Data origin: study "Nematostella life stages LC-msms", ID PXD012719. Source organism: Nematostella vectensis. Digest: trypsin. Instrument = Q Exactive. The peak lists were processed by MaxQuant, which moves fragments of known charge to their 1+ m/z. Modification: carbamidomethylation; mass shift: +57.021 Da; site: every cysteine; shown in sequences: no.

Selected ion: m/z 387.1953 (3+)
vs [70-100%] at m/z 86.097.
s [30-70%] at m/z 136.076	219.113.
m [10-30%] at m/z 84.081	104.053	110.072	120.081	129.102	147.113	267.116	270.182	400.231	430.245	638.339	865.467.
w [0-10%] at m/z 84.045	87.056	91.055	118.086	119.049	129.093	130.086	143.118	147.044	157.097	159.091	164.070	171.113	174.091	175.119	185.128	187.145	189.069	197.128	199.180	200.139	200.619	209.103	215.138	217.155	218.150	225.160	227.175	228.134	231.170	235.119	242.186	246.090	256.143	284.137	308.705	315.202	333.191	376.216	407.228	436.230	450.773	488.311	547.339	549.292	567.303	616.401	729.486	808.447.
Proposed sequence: YMGGIAHPWK (very high)
Modified residues: none
Calculated monoisotopic mass: 1158.5644 Da
Matched intensity: 66%
Bonds covered: 8 of 9
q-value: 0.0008
Organism: Nematostella vectensis
Termini: one end was not made by the enzyme
Peak labels: 84.08 [immonium K-NH3] | 86.10 [immonium L/I] | 104.05 [immonium M] | 110.07 [immonium H] | 129.10 [y1-H2O] | 130.09 [y1-NH3] | 136.08 [immonium Y] | 143.12 [internal GI-CO] | 147.11 [y1] | 159.09 [immonium W] | 171.11 [internal GI] | 185.13 [internal IA] | 189.07 [internal MG] | 209.10 [internal AH] | 228.13 [internal GGI] | 235.12 [internal HP] | 246.09 [internal MGG] | 256.14 [internal PW-CO] | 267.12 [a2] | 284.14 [internal PW] | 333.19 [y2] | 376.22 [y6²⁺] | 430.25 [y3] | 549.29 [y4-H2O] | 567.30 [y4] | 638.34 [y5] | 808.45 [y7] | 865.47 [y8]